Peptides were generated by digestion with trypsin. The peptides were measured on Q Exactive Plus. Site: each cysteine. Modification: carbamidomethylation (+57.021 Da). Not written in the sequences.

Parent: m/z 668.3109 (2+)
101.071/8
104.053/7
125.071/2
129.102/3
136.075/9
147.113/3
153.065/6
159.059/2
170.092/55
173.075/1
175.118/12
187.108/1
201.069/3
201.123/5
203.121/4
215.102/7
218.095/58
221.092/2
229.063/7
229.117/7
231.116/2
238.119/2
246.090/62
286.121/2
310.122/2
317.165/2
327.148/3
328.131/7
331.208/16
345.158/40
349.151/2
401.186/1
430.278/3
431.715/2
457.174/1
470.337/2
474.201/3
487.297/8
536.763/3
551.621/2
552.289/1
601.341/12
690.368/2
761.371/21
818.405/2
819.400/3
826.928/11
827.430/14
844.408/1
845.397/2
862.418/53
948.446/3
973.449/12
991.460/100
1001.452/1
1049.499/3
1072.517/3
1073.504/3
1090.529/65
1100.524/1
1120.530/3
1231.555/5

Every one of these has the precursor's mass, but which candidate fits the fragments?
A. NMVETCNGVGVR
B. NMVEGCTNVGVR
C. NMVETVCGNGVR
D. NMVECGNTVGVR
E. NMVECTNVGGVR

A
Matched fragment ions of the b and y series: 13 for A, 10 for B, 10 for C, 10 for D and 11 for E.

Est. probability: 0.99
Annotated peaks: {"175.118": "y1 +R", "331.208": "y3 +GV", "430.278": "y4 +V", "487.297": "y5 +G", "601.341": "y6 +N", "761.371": "y7 +C", "862.418": "y8 +T", "431.715": "y8++", "991.460": "y9 +E", "1090.529": "y10 +V", "246.090": "b2 +NM", "345.158": "b3 +V", "474.201": "b4 +E", "844.408": "y8-H2O", "845.397": "y8-NH3", "973.449": "y9-H2O", "1072.517": "y10-H2O", "1073.504": "y10-NH3", "536.763": "y10-H2O++", "229.063": "b2-NH3", "327.148": "b3-H2O", "328.131": "b3-NH3", "457.174": "b4-NH3", "218.095": "a2", "317.165": "a3", "201.123": "internal VE-CO", "203.121": "internal MV-CO", "229.117": "internal VE", "231.116": "internal MV", "104.053": "Imm-M"}
Probably co-isolated: VDATEETELAEK/2 at m/z 667.82, with y1 147.113, b2 215.102, y6 690.368, y8 948.446, y9 1049.499, y10 1120.530